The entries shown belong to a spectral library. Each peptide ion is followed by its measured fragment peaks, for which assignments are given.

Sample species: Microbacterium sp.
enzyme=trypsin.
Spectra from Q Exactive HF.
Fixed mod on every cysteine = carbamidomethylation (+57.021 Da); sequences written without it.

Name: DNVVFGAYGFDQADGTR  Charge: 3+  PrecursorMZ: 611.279
129.1026 17
136.0755 100 Imm-Y
171.1131 9
175.1189 13 y1
183.1125 12
201.1240 13
205.0978 11 internal FG
221.1279 33
230.0770 80 b2
329.1459 33 b3
333.1875 45 y3
356.0737 16
448.2179 13 y4
519.2523 10 y5
598.3647 17
762.3339 33 y7
966.4243 19 y9
Match probability: 99%

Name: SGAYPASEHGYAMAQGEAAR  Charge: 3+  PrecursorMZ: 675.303
141.1023 5 internal PA-28
145.0609 79 b2
168.2877 4
169.0973 18 internal PA
171.0764 37
175.1191 20 y1
195.0874 4 internal HG
207.1127 14
216.0979 100 b3
256.1295 9 internal PAS
317.1931 17 y3
334.1425 7
351.1660 22
385.1726 7 internal PASE
503.2564 28 y5
522.2314 9 internal PASEH
579.2531 8 internal PASEHG
614.3044 5
631.3113 18 y6
702.3510 28 y7
813.3473 9
823.3764 8 y16^2
823.8771 17
833.3926 15 y8
904.4326 25 y9
1067.4846 17 y10
1068.5011 8
1124.5198 48 y11
1261.5796 6 y12
1262.5704 9
Match probability: 99%

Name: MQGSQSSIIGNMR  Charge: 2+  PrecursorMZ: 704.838
104.0533 100 Imm-M
149.0742 45
175.1200 11 y1
216.0982 12 internal SQ
260.1070 22 b2
317.1295 11 b3
477.2261 45 y4
590.3084 18 y5
790.4222 18 y7
877.4570 39 y8
1005.5187 14 y9
1092.5406 15 y10
1149.5771 88 y11
Match probability: 99%

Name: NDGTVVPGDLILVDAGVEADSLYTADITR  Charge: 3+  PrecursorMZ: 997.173
230.0781 13 b2
243.1336 13
244.0925 15 internal DAG
270.1094 22 internal PGD
276.1666 19 y2
288.2037 13
370.1364 54 b4-18
383.1928 22 internal PGDL
388.1447 42 b4
389.2504 42 y3
469.2046 66 b5-18
470.1976 15
487.2155 17 b5
496.2773 22 internal PGDLI
504.2755 16 y4
569.2598 16 b6-17
575.3185 25 y5
586.2855 20 b6
609.3560 22 internal PGDLIL
676.3621 52 y6
717.3687 16
823.4586 14
839.4219 100 y7
952.5137 38 y8
1039.5428 46 y9
1081.5643 19 b11
1154.5668 55 y10
1225.6025 64 y11
1354.6384 54 y12
1510.7267 24 y14
1697.7920 18
Match probability: 99%

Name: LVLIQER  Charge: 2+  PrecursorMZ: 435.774
70.0659 5
72.0814 33 Imm-V
79.9866 1
84.0449 1 Imm-E-18
84.0814 1
86.0969 100 Imm-L/I
100.1126 6
101.0714 1 Imm-Q
129.1026 3
136.0764 1
147.1130 1
157.1337 20
158.0931 2 y1-17
175.1189 15 y1
185.1284 6
185.1649 89 a2
199.1810 14 internal LI-28
213.1598 31 b2
227.1754 2 internal LI
242.1505 2 internal IQ
244.1661 5
326.2449 2 b3
345.2147 2
398.1668 1
415.1923 4 y3-17
432.2198 17 y3
545.3042 21 y4
658.3887 56 y5
686.4302 6
757.4517 7 y6
Match probability: 99%